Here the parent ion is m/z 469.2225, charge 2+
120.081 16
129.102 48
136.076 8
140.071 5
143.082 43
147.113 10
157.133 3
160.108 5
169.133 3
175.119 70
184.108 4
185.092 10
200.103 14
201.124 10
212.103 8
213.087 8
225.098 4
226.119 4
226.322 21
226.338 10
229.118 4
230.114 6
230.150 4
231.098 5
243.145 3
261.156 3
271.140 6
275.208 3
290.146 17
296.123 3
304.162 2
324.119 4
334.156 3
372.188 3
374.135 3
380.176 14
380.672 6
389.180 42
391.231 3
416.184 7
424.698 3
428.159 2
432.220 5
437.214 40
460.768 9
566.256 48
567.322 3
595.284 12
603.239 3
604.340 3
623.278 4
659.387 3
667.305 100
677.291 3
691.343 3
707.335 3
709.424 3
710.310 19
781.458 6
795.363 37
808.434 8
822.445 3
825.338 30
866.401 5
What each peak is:
120.081	Imm-F
143.082	b2
175.119	y1
200.103	AQ internal
212.103	QT-H2O internal
213.087	TE-H2O internal
230.114	QT internal
231.098	TE internal
243.145	a3
271.140	b3
290.146	y2
334.156	y5^2
372.188	b4
389.180	y6-H2O^2
424.698	y7-H2O^2
437.214	y3
566.256	y4
667.305	y5
795.363	y6
866.401	y7
Suggested sequence: AAQTEFDR
Confidence: 99%
Lower-ranked matches: nothing close
Precursor error: +0.4 ppm; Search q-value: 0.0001; Protein match: Endophilin-B2 (Sh3glb2, Q5PPJ9); Observed mass: 936.430 Da; Stretches of unproven order: none
Probably co-isolated: LDDYQER [z=2] - b2 229.118, y2 304.162, y3 432.220, y4 595.284, y5 710.310, y6 825.338

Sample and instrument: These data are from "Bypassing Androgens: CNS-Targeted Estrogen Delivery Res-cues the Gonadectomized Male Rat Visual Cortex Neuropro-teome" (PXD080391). The sample was taken from Rattus norvegicus. Sample details: strain: Brown Norway; material: visual cortex. Enzyme: trypsin. Note that the instrument was Orbitrap Exploris 480.